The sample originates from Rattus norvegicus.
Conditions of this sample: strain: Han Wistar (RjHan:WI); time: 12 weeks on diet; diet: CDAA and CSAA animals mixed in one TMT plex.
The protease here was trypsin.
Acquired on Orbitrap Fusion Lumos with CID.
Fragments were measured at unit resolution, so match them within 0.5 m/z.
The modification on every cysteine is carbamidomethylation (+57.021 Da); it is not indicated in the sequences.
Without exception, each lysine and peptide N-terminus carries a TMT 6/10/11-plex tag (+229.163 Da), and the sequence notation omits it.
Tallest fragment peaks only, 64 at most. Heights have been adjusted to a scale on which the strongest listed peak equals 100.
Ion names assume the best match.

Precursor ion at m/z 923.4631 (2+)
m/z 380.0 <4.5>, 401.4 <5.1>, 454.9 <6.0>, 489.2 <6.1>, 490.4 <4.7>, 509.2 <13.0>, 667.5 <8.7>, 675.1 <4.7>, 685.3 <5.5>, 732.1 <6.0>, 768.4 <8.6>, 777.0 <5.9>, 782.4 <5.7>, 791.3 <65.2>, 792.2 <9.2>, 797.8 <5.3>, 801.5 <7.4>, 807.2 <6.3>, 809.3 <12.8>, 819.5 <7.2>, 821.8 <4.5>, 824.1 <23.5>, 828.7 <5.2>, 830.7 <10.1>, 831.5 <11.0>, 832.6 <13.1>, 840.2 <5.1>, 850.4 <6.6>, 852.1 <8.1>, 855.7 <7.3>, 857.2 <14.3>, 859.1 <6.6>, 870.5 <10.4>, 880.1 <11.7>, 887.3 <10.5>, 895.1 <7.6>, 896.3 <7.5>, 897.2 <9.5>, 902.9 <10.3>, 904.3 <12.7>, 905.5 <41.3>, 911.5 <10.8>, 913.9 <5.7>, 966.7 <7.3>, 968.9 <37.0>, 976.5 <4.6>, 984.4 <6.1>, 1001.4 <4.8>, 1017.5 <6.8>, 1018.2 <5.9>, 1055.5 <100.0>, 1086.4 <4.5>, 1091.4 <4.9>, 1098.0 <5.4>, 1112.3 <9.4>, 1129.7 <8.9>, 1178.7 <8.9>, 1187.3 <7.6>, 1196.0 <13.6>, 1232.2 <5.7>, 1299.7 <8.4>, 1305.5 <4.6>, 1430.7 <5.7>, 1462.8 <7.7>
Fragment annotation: 791.3 (y6) | 792.2 (y6 isotope) | 870.5 (b6) | 976.5 (y9) | 984.4 (b8) | 1055.5 (b9) | 1091.4 (y10) | 1299.7 (b11) | 1462.8 (b12)
Suggested sequence: GQNLLDGGAPFYTTY - moderate, 75%
Measured neutral mass: 1844.912 Da